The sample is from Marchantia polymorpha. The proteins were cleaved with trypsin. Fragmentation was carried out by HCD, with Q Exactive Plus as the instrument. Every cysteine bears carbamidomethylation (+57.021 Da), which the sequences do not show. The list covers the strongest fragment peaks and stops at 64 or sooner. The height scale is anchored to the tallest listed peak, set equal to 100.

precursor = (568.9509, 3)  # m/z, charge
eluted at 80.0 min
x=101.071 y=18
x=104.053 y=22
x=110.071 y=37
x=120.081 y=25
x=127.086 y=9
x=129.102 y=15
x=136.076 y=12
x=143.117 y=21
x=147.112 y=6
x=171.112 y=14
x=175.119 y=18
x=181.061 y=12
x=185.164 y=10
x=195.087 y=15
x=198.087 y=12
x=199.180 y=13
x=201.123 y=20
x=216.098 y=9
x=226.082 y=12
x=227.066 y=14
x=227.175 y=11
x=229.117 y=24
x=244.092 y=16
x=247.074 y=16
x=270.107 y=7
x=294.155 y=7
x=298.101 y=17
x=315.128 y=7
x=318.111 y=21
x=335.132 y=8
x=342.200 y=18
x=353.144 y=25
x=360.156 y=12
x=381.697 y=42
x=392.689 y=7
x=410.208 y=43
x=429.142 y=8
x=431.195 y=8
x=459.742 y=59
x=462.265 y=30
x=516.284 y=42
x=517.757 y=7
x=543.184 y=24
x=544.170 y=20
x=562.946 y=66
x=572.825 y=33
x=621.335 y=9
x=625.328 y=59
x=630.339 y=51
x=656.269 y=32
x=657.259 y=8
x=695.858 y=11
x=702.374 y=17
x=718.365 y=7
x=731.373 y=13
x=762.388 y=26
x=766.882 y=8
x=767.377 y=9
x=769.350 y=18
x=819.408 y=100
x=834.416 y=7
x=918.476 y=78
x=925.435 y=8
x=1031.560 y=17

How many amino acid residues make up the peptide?
Length: 15 residues.

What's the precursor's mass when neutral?
The m/z less the proton mass (1.00728), all multiplied by 3, is 1703.831 Da.

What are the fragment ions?
* 175.119 = y1
* 462.265 = y4
* 625.328 = y5
* 762.388 = y6
* 381.697 = y6++
* 819.408 = y7
* 410.208 = y7++
* 918.476 = y8
* 459.742 = y8++
* 1031.560 = y9
* 516.284 = y9++
* 572.825 = y10++
* 630.339 = y11++
* 695.858 = y12++
* 731.373 = y13++
* 244.092 = b2
* 315.128 = b3
* 621.335 = y11-H2O++
* 226.082 = b2-H2O
* 227.066 = b2-NH3
* 298.101 = b3-NH3
* 429.142 = b4-NH3
* 543.184 = b5-H2O
* 544.170 = b5-NH3
* 656.269 = b6-H2O
* 657.259 = b6-NH3
* 769.350 = b7-H2O
* 925.435 = b9-H2O
* 101.071 = a1
* 216.098 = a2
* 562.946 = parent-H2O+++
* 195.087 = internal-GH
* 199.180 = internal-LI-CO
* 201.123 = internal-TV
* 227.175 = internal-LI
* 229.117 = internal-DL
* 247.074 = internal-MD
* 294.155 = internal-VGH
* 318.111 = internal-DAM
* 342.200 = internal-DLI
* 360.156 = internal-MDL
* 431.195 = internal-AMDL
* 104.053 = immonium M
* 110.071 = immonium H
* 136.076 = immonium Y

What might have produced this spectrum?
QDAMDLIVGHYTVSR
Certainty: firm

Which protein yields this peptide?
Glutamyl-tRNA(Gln) amidotransferase subunit A, chloroplastic/mitochondrial (GATA, A0A176WIP2), residues 1081 to 1095; number of other genes with the same peptide: 1.

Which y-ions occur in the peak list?
y1, y4, y5, y6, y7, y8, y9, y10, y11, y12 and y13.

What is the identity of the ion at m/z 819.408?
The peak at m/z 819.408 is assigned to y7, which represents the last 7 residues (GHYTVSR), charge 1+.